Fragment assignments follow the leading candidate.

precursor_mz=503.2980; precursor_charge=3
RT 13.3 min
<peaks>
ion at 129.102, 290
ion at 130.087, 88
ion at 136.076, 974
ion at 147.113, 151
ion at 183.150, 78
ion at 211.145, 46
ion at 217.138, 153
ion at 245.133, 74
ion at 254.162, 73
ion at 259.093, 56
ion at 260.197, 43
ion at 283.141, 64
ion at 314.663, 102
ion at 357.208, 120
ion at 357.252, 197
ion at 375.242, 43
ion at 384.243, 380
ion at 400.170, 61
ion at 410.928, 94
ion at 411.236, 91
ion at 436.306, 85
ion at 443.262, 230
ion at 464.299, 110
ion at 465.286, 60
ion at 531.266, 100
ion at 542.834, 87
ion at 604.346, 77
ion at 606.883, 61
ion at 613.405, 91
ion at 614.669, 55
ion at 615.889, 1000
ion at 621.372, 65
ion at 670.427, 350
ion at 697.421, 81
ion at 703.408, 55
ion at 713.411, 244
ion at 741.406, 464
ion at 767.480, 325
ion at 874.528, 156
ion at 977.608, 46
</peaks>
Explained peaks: 129.102 is y1-H2O, 130.087 is y1-NH3, 136.076 is imm(Y), 147.113 is y1, 183.150 is internal-PL-CO, 211.145 is internal-PL, 254.162 is internal-PR, 260.197 is y2, 283.141 is internal-PGGA, 314.663 is b6++, 357.252 is y3, 384.243 is y8++, 410.928 is y12+++, 411.236 is internal-PGGAK, 464.299 is internal-PRPL, 465.286 is y13+++, 531.266 is b5, 613.405 is y6, 615.889 is y12++, 670.427 is y7, 697.421 is y13++, 713.411 is a7, 741.406 is b7, 767.480 is y8, 977.608 is y10
ID: GGYPRPLPGGAKPIK (confident, 99%)
Modified residues: none; Calculated monoisotopic mass: 1506.8671 Da; Mass error: +3.4 ppm; Matched intensity: 80%; Backbone bonds with an ion: 10 of 14; Protein match: Large ribosomal subunit protein eL42 (rpl44e, Q6LWK0); Peptide ends: one end was not made by the enzyme; Order not shown by the fragments: P4-R5, G10-K12

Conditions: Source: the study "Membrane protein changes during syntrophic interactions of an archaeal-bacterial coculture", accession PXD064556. Species listed for the study: Nitratidesulfovibrio vulgaris str. Hildenborough and Methanococcus maripaludis S2. The sample: treatment: monoculture; material: whole cells; medium: CCMA medium, anaerobic, 37 °C; time: stationary phase. Enzyme used for proteolysis: trypsin. The mass spectrometer used was Orbitrap Exploris 480, with HCD as the fragmentation method.